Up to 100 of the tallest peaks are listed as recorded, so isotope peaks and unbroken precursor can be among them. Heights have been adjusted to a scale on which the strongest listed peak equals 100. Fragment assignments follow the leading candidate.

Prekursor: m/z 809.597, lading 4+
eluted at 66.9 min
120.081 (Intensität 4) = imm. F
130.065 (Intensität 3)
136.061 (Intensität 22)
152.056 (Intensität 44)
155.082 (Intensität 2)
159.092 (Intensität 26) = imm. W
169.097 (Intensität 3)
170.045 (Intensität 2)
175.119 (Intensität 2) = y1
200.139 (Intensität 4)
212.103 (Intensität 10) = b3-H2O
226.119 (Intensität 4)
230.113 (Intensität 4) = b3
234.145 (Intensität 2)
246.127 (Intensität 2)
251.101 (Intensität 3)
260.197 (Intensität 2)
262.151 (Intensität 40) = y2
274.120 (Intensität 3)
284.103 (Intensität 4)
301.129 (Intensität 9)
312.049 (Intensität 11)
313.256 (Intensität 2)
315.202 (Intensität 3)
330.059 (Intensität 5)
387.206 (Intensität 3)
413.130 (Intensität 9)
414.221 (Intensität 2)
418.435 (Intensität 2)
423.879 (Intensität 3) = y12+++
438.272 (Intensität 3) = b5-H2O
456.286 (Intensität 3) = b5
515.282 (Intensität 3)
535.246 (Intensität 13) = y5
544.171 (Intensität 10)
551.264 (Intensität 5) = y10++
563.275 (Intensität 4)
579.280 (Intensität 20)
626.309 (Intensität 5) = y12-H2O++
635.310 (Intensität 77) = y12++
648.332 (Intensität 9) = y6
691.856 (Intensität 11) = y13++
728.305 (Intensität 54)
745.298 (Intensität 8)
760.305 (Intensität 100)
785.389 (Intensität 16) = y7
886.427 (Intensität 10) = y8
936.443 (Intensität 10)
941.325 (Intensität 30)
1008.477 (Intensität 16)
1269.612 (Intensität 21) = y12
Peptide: ASALLFS[Phospho]S[Phospho]DEEDQWNIPASQTHLASDSR (confidence 80%)

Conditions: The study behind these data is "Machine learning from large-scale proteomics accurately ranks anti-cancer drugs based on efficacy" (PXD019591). Sample organism: Homo sapiens. Sample details: material: cancer cell line. The proteins were cleaved with trypsin. Note that the instrument was Q Exactive Plus.